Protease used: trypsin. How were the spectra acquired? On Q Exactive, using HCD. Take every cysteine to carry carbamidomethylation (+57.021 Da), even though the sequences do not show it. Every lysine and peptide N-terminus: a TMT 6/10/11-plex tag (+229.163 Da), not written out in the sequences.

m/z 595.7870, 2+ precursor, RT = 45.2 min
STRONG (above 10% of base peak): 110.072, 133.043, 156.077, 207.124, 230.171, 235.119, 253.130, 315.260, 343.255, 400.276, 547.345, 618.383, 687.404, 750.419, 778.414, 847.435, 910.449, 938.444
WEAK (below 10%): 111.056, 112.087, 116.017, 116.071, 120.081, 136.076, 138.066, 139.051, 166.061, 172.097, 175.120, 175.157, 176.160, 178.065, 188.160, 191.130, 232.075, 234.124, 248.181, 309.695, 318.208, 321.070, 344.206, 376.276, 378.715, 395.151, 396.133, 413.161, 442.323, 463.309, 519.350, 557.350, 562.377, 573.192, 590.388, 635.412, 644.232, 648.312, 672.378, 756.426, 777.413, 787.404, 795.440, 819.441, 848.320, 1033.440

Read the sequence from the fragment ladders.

Precursor record: m/z 595.7870 | charge 2+ | neutral mass 1189.559 Da.

Take water plus a proton (19.018) as the start and read the y series from the C-terminus:
y1 156.077: +137.059 = H
y2 253.130: +97.053 = P
y3 413.161: +160.031 = C(+57.02)
y4 573.192: +160.031 = C(+57.02)
y5 644.232: +71.040 = A
y7 848.320: +204.088 = tentatively F + G, order unknown
MH+ exceeds the last y ion by 342.25, corresponding to L/I with the terminal +229.16

b ladder from the N-terminus, baseline proton = 1.007:
b1 343.255: +342.248 = L/I with the terminal +229.16
b2 400.276: +57.021 = G
b3 547.345: +147.069 = F
b4 618.383: +71.038 = A
b5 778.414: +160.031 = C(+57.02)
b6 938.444: +160.030 = C(+57.02)
Going from the last b ion to the whole peptide (MH+ minus water): 234.11 = tentatively A + Y, or F + S, or H + P, order unknown

Match: IGFACCPH, calculated mass 1189.558 Da. The masses do not tell L from I, so that choice is not read from the ladders.

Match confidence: 0.99
Ion assignments:
110.072,imm. H
120.081,imm. F
133.043,imm. C(cam)
138.066,y1-H2O+
156.077,y1+
230.171,intact tag
232.075,internal AC
235.119,y2-H2O+
253.130,y2+
315.260,a1+
321.070,internal CC
343.255,b1+
395.151,y3-H2O+
400.276,b2+
413.161,y3+
519.350,a3+
547.345,b3+
573.192,y4+
590.388,a4+
618.383,b4+
644.232,y5+
750.419,a5+
778.414,b5+
848.320,y7+
910.449,a6+
938.444,b6+